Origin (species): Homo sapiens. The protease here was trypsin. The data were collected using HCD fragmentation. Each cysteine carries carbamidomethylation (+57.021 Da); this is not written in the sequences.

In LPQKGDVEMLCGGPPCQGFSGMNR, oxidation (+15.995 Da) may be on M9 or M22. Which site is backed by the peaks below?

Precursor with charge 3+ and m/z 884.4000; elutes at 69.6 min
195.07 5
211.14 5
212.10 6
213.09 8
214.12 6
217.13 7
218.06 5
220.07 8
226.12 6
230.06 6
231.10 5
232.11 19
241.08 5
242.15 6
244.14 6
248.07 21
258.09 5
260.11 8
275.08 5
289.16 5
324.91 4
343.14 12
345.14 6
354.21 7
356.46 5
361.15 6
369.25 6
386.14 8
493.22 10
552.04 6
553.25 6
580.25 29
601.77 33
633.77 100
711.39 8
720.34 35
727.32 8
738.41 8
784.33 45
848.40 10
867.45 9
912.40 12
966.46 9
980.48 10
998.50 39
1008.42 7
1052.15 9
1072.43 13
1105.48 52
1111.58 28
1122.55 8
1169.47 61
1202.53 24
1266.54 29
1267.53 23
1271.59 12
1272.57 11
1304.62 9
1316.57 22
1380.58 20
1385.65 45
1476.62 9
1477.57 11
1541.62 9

There is a fit between y11^2+ at 633.77, y7 at 784.33 and y10 at 1169.47 and M22, and none between y11^2+ at 633.77, y7 at 784.33 and y10 at 1169.47 and M9. The modification is assigned to M22: LPQKGDVEMLCGGPPCQGFSGM[Oxidation]NR.

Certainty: firm
Peak annotations: b2 = 211.14, internal-GGP = 212.10, internal-CG = 218.06, internal-PQ = 226.12, internal-CGG = 275.08, y2 = 289.16, internal-PQK = 354.21, y4 = 493.22, y5 = 580.25, y11-CH4SO^2+ = 601.77, y11^2+ = 633.77, y7-CH4SO = 720.34, y6 = 727.32, b7 = 738.41, y7 = 784.33, y8-CH4SO = 848.40, b8 = 867.45, y8 = 912.40, b9-H2O = 980.48, b9 = 998.50, y9 = 1072.43, y10-CH4SO = 1105.48, b10 = 1111.58, y10 = 1169.47, y11-CH4SO = 1202.53, y11 = 1266.54, y13 = 1380.58, b13 = 1385.65